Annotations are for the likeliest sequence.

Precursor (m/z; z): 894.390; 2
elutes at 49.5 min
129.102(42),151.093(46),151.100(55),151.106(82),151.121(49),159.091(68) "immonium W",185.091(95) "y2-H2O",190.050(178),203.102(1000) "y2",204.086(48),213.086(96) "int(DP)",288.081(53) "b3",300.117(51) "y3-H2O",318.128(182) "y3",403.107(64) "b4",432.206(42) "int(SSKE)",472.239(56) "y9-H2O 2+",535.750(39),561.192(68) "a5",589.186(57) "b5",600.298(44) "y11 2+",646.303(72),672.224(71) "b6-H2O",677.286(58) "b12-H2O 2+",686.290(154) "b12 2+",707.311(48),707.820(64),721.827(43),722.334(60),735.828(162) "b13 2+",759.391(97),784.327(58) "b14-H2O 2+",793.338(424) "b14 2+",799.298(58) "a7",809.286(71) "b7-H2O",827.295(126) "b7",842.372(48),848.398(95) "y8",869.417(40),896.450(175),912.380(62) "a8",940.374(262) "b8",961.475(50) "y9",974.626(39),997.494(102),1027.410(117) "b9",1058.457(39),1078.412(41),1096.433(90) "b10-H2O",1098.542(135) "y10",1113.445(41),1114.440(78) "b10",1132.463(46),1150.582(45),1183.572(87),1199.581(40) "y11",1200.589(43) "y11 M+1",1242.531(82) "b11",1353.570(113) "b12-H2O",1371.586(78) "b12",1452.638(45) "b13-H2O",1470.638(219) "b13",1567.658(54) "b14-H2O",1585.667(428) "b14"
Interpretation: GDDDWTHLSSKEVDPS, high, 99%
Modified residues: none | Chemical formula: C75H110N20O31 | Calculated mass: 1786.7646 Da | Matched intensity: 76% | From protein: Sequestosome-1 (SQSTM1, Q13501) | Protein positions: 334-349 | Order not shown by the fragments: G1-D3, P15-S16

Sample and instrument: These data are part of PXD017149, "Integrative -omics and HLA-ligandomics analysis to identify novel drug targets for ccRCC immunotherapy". Material from Homo sapiens was analysed. Conditions of this sample: material: tumor tissue; clinical group: clear cell renal cell carcinoma; extract: HLA class II peptides (Tü39 and L243 immunoprecipitation). The peptides were not produced by a protease digestion step. Data were collected with HCD fragmentation on LTQ Orbitrap.